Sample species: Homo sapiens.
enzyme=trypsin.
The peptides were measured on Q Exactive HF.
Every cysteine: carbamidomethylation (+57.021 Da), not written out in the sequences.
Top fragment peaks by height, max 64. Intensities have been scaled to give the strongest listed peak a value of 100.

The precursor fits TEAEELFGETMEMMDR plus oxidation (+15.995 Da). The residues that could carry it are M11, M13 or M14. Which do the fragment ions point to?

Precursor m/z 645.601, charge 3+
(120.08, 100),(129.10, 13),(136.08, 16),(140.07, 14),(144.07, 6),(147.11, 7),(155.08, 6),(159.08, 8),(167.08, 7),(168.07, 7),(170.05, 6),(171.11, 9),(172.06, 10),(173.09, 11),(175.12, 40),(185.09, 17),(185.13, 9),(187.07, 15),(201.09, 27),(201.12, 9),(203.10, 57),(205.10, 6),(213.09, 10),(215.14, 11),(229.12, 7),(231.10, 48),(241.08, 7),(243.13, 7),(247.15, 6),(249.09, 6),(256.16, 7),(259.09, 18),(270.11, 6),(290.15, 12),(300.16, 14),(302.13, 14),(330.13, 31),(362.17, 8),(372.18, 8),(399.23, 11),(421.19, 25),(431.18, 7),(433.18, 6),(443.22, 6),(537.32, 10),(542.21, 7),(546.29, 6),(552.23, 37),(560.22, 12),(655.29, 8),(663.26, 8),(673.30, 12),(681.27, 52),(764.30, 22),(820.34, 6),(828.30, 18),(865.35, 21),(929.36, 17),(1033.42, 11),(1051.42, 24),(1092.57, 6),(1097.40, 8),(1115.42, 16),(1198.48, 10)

Evidence: y4 at 552.23 and y5 at 681.27. Fits M11. Does not fit M13. Fits M11, not M14: y3 at 421.19, y4 at 552.23 and y5 at 681.27. Result: site M11, TEAEELFGETM(+15.99)EMMDR.

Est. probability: 99%
Assignments:
- imm(F), 120.08
- int. GE-28, 159.08
- int. EA-28, 173.09
- y1, 175.12
- int. GE, 187.07
- int. EA, 201.09
- a2, 203.10
- int. FG, 205.10
- b2-18, 213.09
- int. EL-28, 215.14
- b2, 231.10
- int. EE-18, 241.08
- int. EL, 243.13
- int. TM(+15.99), 249.09
- int. EE, 259.09
- y2, 290.15
- b3, 302.13
- int. EAE, 330.13
- int. EEL, 372.18
- y3, 421.19
- b4, 431.18
- int. AEEL, 443.22
- b5-18, 542.21
- y4, 552.23
- b5, 560.22
- b6-18, 655.29
- y5-18, 663.26
- b6, 673.30
- y5, 681.27
- y6-64, 764.30
- y6, 828.30
- y7-64, 865.35
- y7, 929.36
- y9-64, 1051.42
- y9-18, 1097.40
- y9, 1115.42
- y10-64, 1198.48